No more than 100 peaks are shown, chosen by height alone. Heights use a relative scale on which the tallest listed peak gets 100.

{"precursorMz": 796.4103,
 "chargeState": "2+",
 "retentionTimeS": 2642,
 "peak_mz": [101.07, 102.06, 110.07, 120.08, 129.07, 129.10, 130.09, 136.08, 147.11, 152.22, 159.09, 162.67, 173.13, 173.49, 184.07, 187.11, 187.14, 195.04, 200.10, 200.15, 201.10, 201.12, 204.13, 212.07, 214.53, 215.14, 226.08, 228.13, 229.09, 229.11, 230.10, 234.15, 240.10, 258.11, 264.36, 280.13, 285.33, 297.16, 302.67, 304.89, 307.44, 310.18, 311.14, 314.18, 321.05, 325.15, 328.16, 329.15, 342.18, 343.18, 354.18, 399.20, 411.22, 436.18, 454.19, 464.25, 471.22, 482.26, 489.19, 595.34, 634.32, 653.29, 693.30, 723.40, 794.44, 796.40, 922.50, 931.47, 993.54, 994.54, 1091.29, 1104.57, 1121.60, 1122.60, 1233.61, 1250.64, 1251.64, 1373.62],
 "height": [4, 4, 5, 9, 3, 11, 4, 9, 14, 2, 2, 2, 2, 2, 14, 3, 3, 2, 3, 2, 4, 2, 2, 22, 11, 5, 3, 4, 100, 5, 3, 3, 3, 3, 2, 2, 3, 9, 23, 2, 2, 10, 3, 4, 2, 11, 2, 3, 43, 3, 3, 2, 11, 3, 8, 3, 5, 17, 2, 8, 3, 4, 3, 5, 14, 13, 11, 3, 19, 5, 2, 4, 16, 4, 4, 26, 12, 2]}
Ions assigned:
mz,ion
147.11,y1+
310.18,y2+
411.22,y3+
482.26,y4+
595.34,y5+
723.40,y6+
794.44,y7+
922.50,y8+
993.54,y9+
1121.60,y10+
1250.64,y11+
229.09,b2+
342.18,b3+
471.22,b4+
129.10,y1-H2O+
130.09,y1-NH3+
464.25,y4-H2O+
1104.57,y10-NH3+
1233.61,y11-NH3+
212.07,b2-NH3+
325.15,b3-NH3+
454.19,b4-NH3+
653.29,b6-NH3+
201.10,a2+
314.18,a3+
200.10,QA internal
228.13,NI internal
240.10,EQ-H2O internal
258.11,EQ internal
311.14,EQA-H2O internal
328.16,QAQ internal
329.15,EQA internal
399.20,QAQA internal
101.07,immonium Q
102.06,immonium E
136.08,immonium Y
230.10,b2+ 13C
343.18,b3+ 13C
994.54,y9+ 13C
1122.60,y10+ 13C
1251.64,y11+ 13C
Rank 1: NNIEQAQAQIATYK - very high, 99%
Theoretical neutral mass: 1590.8002 Da | Precursor mass error: +3.7 ppm | Matched intensity: 73% | Backbone bonds with an ion: 12 of 13 | Measured neutral mass: 1590.806 Da | Order not shown by the fragments: none

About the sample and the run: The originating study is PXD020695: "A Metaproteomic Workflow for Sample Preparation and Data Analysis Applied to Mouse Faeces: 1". Faecal microbial cells extracted in phosphate/Tween buffer, SDS lysis with bead beating, acetone/methanol precipitation, LysC/trypsin digestion, C18 StageTips; EASY-nLC 1200 with 20 cm C18 column, 113 min gradient, Q Exactive HF top-12 DDA with HCD. The sample: organism: mouse gut metagenome; material: faeces. The peptides come from proteins digested with trypsin. The instrument was Q Exactive HF, and the fragmentation method was HCD.